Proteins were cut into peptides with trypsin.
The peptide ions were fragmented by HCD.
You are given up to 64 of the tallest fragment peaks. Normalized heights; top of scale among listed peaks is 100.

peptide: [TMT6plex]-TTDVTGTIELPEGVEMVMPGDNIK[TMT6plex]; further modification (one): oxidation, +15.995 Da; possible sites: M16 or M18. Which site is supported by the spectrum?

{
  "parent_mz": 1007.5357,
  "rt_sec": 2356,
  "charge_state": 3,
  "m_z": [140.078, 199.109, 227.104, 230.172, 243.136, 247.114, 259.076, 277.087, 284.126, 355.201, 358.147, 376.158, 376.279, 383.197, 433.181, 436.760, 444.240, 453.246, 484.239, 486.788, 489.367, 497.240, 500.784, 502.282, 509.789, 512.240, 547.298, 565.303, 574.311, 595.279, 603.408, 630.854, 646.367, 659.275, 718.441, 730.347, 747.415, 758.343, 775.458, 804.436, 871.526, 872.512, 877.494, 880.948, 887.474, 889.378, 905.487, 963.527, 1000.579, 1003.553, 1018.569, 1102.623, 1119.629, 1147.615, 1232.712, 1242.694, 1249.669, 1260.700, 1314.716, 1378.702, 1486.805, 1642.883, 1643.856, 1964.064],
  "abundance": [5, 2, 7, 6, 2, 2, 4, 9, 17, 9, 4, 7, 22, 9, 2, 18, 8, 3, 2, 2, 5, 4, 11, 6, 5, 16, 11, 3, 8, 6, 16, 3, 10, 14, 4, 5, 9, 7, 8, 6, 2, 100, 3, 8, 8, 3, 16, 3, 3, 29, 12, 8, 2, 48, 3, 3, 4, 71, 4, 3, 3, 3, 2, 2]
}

What is seen for y7++ at 502.282, y7+ at 1003.553 and y8+ at 1102.623 fits M16 and does not fit M18. The peptide is [TMT6plex]-TTDVTGTIELPEGVEM[Oxidation]VMPGDNIK[TMT6plex]; the site is M16.

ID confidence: 0.99
Ion assignments: {"199.109": "internal PE-CO", "227.104": "internal PE", "230.172": "tag ion", "243.136": "internal IE", "247.114": "internal M[Oxidation]V", "259.076": "internal EM[Oxidation]-H2O", "277.087": "internal EM[Oxidation]", "284.126": "internal PEG", "358.147": "internal VEM[Oxidation]-H2O", "376.158": "internal VEM[Oxidation]", "376.279": "y1+", "383.197": "internal PEGV", "433.181": "internal GVEM[Oxidation]", "436.760": "y6++", "489.367": "y2+", "497.240": "internal PGDNI", "502.282": "y7++", "512.240": "internal PEGVE", "547.298": "b3+", "603.408": "y3+", "646.367": "b4+", "659.275": "internal PEGVEM[Oxidation]", "718.441": "y4+", "747.415": "b5+", "775.458": "y5+", "804.436": "b6+", "872.512": "y6+", "877.494": "a7+", "880.948": "y14++", "887.474": "b7-H2O+", "905.487": "b7+", "1003.553": "y7+", "1018.569": "b8+", "1102.623": "y8+", "1147.615": "b9+", "1232.712": "a10+", "1242.694": "b10-H2O+", "1249.669": "y9+", "1260.700": "b10+", "1378.702": "y10+", "1486.805": "b12+", "1642.883": "b14+"}